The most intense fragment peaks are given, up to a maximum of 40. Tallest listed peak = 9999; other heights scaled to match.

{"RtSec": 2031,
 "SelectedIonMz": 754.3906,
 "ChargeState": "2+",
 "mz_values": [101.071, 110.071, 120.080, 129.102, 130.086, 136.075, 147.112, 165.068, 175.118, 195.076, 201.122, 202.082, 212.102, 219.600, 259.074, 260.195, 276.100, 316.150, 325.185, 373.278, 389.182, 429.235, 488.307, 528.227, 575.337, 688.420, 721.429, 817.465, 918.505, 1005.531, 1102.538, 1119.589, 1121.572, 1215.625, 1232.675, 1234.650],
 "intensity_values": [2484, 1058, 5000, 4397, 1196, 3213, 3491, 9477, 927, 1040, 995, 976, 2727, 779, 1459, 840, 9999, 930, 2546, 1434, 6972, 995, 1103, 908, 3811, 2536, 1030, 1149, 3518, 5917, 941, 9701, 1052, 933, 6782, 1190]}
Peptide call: M[Oxidation]QLNSTEISDLIK
Estimated probability: 99%
Lower-ranked matches: none close
Precursor error: +4.4 ppm
Bond coverage: 11 of 12
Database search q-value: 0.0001
Precursor neutral mass: 1506.767 Da
Order taken from the database: M1-Q2
Annotated peaks: {"imm Q": 101.07, "y1-H2O": 129.10, "y1-NH3": 130.09, "y1": 147.11, "internal IS": 201.12, "internal NS": 202.08, "b2-CH4SO": 212.10, "b2-NH3": 259.07, "y2": 260.20, "b2": 276.10, "internal ISD": 316.15, "b3-CH4SO": 325.19, "y3": 373.28, "b3": 389.18, "internal ISDL": 429.24, "y4": 488.31, "y5": 575.34, "y6": 688.42, "y7": 817.47, "y8": 918.51, "y9": 1005.53, "y10-NH3": 1102.54, "y10": 1119.59, "y11-NH3": 1215.63, "y11": 1232.68}

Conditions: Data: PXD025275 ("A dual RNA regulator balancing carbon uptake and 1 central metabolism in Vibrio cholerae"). Organism of origin: Vibrio cholerae O1 biovar El Tor str. N16961. Sample details: material: cell lysate immunoprecipitate; genotype: wild type with empty vector control; treatment: anti-FLAG pull-down; medium: LB; time: mid-log phase. The digest was prepared with trypsin. Setup: Q Exactive Plus, HCD.